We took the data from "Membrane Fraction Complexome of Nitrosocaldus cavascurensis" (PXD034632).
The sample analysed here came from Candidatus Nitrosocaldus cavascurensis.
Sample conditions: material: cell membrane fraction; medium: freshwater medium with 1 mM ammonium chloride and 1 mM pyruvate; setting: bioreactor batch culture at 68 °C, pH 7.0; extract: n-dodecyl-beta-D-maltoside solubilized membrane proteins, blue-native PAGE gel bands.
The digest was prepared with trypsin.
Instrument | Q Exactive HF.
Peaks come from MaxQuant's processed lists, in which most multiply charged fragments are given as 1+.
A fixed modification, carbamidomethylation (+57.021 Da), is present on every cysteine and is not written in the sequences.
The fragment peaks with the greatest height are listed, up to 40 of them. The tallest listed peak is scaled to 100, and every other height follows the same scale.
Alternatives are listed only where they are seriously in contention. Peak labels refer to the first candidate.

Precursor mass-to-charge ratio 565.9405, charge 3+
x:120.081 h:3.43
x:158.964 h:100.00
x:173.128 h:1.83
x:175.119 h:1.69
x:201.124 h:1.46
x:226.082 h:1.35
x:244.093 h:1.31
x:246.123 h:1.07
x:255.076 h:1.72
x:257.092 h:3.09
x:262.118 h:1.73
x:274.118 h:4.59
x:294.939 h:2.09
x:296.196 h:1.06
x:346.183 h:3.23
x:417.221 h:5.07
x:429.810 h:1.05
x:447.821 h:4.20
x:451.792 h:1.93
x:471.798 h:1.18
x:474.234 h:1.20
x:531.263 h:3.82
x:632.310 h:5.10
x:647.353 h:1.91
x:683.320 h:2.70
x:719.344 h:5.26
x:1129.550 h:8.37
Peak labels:
719.34: y7
632.31: y6
417.22: y4
274.12: b2
531.26: y5
120.08: imm(F)
346.18: y3
175.12: y1
474.23: b4
246.12: a2
Candidate peptides:
1. AW[+15.9949]ISLFNESTNAGNR (0.75)
2. another sequence or form (0.25)
Precursor neutral mass: 1694.800 Da